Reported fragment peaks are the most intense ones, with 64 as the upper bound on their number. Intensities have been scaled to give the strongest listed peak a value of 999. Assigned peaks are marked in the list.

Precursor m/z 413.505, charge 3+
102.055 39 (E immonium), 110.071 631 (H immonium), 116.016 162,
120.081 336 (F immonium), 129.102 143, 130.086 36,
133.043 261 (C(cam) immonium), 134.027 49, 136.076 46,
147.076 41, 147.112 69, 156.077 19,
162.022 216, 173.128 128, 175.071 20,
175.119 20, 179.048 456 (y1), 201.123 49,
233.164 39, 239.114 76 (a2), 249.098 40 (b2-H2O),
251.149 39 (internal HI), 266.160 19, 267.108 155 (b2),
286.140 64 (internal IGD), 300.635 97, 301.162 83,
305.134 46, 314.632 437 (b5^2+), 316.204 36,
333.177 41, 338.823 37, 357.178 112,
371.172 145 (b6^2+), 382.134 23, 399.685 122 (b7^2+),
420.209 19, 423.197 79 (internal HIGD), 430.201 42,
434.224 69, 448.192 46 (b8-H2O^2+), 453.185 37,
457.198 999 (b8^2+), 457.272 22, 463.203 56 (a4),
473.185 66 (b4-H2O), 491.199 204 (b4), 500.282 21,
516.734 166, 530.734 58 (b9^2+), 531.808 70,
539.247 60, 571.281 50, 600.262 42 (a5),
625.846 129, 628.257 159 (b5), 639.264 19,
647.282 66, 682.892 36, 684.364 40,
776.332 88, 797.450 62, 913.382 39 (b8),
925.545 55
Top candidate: HESHHIGDFC(+57.02) [very strong]
Mods: carbamidomethylation on C10 | Elemental formula: C52H71N17O17S | Share of listed intensity explained: 64% | Observed mass: 1237.493 Da

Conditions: The sample: run type: standard; material: synthetic tryptic peptide pool. The fragmentation method was HCD, and the measurements were made on Orbitrap Fusion ETD. Source: synthetic peptides.